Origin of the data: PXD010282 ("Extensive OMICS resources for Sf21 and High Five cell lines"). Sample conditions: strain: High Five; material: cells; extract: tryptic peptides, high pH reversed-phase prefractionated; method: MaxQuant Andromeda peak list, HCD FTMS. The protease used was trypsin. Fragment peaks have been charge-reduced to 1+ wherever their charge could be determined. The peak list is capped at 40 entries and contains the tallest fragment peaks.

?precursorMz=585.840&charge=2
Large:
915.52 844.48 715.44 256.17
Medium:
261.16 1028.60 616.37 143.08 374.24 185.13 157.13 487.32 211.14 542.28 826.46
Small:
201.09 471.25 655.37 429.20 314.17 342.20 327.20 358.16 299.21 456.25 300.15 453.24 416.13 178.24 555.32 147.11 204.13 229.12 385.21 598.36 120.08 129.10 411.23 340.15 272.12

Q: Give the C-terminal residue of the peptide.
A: Lysine, symbol K.

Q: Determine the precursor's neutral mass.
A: By the relation M = (m/z − 1.00728) × 2, M is 1169.665 Da.

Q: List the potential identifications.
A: AALAEVELLGGK
Probability correct: 99%
Close rivals: -

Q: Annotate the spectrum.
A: 915.52: y9, 844.48: y8, 715.44: y7, 256.17: b3, 261.16: y3, 1028.60: y10, 616.37: y6, 143.08: b2, 374.24: y4, 185.13: AL internal, 157.13: AL-CO internal, 487.32: y5, 826.46: y8-H2O, 201.09: AE internal, 471.25: EVEL internal, 429.20: AEVE internal, 314.17: LAE internal, 342.20: VEL internal, 327.20: b4, 358.16: EVE internal, 299.21: a4, 456.25: b5, 300.15: AEV internal, 555.32: b6, 147.11: y1, 204.13: y2, 229.12: EV internal, 385.21: ALAE internal, 598.36: y6-H2O, 129.10: y1-H2O, 340.15: EVE-H2O internal

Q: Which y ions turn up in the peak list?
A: y1, y2, y3, y4, y5, y6, y7, y8, y9 and y10.

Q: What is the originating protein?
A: Coiled-coil domain-containing protein 186 (LOC113492347, A0A7E5VBF5, Trichoplusia ni), residues 412 to 423.

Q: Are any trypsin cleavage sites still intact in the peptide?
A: No.